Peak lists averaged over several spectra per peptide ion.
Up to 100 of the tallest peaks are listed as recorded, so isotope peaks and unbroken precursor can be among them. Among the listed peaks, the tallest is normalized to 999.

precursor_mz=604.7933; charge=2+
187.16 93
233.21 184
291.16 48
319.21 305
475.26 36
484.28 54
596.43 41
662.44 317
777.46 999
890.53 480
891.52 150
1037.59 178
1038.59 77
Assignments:
662.44  y6
777.46  y7
890.53  y8
1037.59  y9
319.21  b3
475.26  y4-NH3
291.16  a3
891.52  y8 M+1
1038.59  y9 M+1
Possible peptides:
#1 GNFLDVADTEK, 0.90
Chemical formula: C52H81N13O20 | Monoisotopic mass: 1207.5721 Da | Order not fixed by the main ion series: G1-N2, V6-K11

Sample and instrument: The sample was taken from Zea mays. Tandem mass spectra were obtained by HCD. Fragment masses are of low resolution, good to about 0.5 m/z.